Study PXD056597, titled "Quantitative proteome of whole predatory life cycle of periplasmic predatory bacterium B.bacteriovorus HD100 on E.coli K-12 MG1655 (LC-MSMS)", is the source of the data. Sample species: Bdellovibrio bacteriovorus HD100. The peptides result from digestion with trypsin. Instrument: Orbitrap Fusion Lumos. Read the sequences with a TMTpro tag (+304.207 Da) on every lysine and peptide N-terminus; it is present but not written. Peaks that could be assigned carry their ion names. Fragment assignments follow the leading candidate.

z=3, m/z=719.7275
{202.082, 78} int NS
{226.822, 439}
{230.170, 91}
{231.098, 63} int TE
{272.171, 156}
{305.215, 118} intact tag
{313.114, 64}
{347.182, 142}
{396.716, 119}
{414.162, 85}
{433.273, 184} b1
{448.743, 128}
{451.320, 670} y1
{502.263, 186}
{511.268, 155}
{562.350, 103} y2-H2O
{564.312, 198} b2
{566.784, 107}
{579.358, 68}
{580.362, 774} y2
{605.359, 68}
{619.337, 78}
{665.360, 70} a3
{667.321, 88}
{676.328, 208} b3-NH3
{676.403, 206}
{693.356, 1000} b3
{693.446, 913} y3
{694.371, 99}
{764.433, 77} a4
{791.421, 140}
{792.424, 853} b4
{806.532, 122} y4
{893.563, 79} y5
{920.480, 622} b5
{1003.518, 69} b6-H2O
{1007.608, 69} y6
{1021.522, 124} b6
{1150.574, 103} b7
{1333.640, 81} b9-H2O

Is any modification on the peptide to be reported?
None to report.

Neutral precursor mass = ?
2156.161 Da [(m/z − 1.00728) × 3].

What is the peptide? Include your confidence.
QMEVQTENSILEK [0.99]

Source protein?
Uncharacterized protein (Bd2124, Q6ML92), residues 39 to 51.

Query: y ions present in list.
y1, y2, y3, y4, y5 and y6.

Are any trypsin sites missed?
No site was missed.

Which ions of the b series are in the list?
b1, b2, b3, b4, b5, b6 and b7.